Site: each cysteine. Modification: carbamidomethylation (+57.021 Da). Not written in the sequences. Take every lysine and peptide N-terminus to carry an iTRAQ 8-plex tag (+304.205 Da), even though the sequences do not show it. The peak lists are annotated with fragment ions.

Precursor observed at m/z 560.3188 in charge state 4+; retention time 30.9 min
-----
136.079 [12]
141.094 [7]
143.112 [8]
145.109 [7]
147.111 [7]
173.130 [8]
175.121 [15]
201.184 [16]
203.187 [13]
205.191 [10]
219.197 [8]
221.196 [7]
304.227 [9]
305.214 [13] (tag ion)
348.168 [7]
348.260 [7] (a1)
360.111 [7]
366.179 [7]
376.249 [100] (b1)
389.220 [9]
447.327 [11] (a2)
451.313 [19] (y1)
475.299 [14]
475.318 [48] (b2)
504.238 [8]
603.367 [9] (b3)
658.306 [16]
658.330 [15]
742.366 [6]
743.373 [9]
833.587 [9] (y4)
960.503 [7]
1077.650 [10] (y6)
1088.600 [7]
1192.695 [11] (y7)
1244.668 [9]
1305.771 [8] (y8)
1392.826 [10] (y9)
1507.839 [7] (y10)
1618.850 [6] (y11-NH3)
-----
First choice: AVQQDSLDEDLIRK
Estimated probability: 99%
PTMs: only the fixed ones
Elemental formula: C82[13C]14H164N26[15N]2O32
Theoretical neutral mass: 2237.2477 Da
Intensity explained: 52%
Bond coverage: 10 of 13
Taxon: Felis catus
Measured neutral mass: 2237.246 Da
Residues whose order the peaks leave open: E9-D10, L11-R13

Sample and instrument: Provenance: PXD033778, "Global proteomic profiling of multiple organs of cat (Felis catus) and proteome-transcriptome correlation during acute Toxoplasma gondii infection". Organism of origin: Felis catus. Digestion protease: trypsin. The instrument used was TripleTOF 5600.